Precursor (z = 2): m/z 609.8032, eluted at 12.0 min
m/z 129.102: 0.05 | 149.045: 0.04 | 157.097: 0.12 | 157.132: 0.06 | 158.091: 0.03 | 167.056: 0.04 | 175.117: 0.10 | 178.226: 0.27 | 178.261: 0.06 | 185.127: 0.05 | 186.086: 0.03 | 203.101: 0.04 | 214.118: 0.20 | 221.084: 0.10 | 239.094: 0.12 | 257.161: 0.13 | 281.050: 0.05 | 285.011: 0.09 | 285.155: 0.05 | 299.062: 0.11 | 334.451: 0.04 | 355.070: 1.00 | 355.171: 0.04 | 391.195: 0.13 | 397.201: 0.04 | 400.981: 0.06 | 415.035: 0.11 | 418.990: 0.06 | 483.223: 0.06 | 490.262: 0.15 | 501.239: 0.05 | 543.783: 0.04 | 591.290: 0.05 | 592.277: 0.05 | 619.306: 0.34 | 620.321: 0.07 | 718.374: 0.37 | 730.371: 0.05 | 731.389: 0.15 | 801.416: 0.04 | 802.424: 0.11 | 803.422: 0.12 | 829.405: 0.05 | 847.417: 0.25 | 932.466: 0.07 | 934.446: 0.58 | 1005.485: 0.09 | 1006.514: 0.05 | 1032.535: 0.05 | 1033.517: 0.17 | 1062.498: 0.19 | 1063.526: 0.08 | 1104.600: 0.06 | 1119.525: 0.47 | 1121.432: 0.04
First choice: VGGASEVEVSER, probability 99%
Mods: none
Formula: C49H83N15O21
Mass error: +2.5 ppm
Intensity explained: 49%
Bonds covered: 10 of 11
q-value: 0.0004
Observed mass: 1217.592 Da
Order taken from the database: S10-E11
Fragment annotation: 129.102 a2, 157.097 b2, 158.091 y1-NH3, 175.117 y1, 186.086 int(GGA), 214.118 b3, 257.161 a4, 285.155 b4, 391.195 y3, 483.223 b6-H2O, 490.262 y4, 501.239 b6, 619.306 y5, 718.374 y6, 829.405 y7-H2O, 847.417 y7, 934.446 y8, 1005.485 y9, 1062.498 y10, 1119.525 y11

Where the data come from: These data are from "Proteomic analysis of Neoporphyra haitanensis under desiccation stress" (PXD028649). Species: Pyropia haitanensis. Conditions of this sample: material: thalli; treatment: hydrated (control). Proteolysis: trypsin. Measured on Orbitrap Fusion Lumos (HCD).